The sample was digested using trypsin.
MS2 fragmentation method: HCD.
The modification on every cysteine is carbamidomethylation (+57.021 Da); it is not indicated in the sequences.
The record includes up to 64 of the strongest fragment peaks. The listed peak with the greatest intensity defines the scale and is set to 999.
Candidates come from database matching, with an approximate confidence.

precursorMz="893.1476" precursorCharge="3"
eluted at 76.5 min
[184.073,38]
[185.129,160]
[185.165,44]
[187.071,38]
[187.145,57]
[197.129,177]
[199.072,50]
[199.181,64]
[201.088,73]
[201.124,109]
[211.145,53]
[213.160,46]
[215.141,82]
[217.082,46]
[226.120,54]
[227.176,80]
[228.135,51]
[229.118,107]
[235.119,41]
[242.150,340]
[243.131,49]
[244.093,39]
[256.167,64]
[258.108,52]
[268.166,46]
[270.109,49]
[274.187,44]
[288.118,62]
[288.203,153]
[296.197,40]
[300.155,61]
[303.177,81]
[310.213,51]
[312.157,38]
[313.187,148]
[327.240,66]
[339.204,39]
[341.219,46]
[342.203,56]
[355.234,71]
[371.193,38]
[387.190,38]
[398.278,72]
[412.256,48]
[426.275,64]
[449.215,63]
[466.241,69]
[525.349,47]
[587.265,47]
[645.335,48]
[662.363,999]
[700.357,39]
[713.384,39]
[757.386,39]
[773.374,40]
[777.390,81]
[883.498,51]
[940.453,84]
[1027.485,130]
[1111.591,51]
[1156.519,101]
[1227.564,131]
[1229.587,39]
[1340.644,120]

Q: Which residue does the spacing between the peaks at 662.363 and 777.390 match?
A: The distance between the peaks is 115.027, which fits the residue mass of aspartate (D), 115.027.

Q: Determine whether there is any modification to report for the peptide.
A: No reportable modification.

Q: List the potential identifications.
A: GIALAVTDAALDLILAESYDPVYGAR
Conf.: 0.90

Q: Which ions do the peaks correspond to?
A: 185.13 is internal IA, 187.07 is internal DA, 197.13 is internal PV, 199.07 is internal TD-H2O, 199.18 is internal LI-CO, 201.09 is internal AE, 201.12 is internal VT, 217.08 is internal TD, 227.18 is internal LI, 229.12 is internal LD, 242.15 is b3, 256.17 is internal ALA, 258.11 is internal DAA, 270.11 is internal TDA-H2O, 288.12 is internal TDA, 300.16 is internal ALD, 303.18 is y3, 312.16 is internal DPV, 327.24 is a4, 342.20 is internal LDL, 355.23 is b4, 371.19 is internal DAAL, 387.19 is internal AVTD, 398.28 is a5, 426.28 is b5, 449.22 is y4-NH3, 466.24 is y4, 645.34 is y6-NH3, 662.36 is y6, 777.39 is y7, 940.45 is y8, 1027.49 is y9, 1111.59 is b12, 1156.52 is y10, 1227.56 is y11, 1340.64 is y12

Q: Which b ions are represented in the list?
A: b3, b4, b5 and b12.

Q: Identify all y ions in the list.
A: y3, y4, y6, y7, y8, y9, y10, y11 and y12.

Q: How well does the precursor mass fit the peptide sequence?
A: m/z (calc) = 893.1410; error = +7.4 ppm.

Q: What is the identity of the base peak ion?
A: The peak at m/z 662.363 is y6: the last 6 residues (PVYGAR), charge 1+.